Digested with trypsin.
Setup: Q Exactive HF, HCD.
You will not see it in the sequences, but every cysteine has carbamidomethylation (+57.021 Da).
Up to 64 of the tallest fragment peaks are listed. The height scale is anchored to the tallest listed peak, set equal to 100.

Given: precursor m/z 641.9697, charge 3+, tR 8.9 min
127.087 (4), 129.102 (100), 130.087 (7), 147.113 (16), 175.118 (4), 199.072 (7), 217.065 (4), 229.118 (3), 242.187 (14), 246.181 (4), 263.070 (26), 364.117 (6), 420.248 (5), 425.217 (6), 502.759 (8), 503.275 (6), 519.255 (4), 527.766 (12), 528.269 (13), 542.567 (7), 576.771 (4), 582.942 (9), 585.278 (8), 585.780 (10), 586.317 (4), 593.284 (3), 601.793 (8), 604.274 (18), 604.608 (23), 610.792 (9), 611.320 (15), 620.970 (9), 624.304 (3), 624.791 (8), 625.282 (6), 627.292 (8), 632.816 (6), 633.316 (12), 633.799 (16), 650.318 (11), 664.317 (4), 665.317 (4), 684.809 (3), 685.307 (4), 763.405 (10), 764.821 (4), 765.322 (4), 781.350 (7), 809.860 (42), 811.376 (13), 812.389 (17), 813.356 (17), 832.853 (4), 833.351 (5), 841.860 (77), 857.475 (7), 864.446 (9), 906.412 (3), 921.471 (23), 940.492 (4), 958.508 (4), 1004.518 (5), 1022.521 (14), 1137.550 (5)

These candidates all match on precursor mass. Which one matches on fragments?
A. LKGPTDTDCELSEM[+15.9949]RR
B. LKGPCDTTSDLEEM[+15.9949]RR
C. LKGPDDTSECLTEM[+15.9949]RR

B
The b and y ions that match come to 5 for A, 9 for B and 5 for C.

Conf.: high
Annotated peaks: 175.118 (y1); 242.187 (b2); 425.217 (y6²⁺); 542.567 (y13³⁺); 576.771 (y9²⁺); 585.780 (b11-H2O²⁺); 604.274 (y15³⁺); 604.608 (y15³⁺ M+1); 627.292 (y10²⁺); 684.809 (y11²⁺); 685.307 (y11²⁺ M+1); 764.821 (y12²⁺); 765.322 (y12²⁺ M+1); 781.350 (y13-CH4SO²⁺); 809.860 (y14-CH4SO²⁺); 813.356 (y13²⁺); 832.853 (y14-H2O²⁺); 833.351 (y14-NH3²⁺); 841.860 (y14²⁺)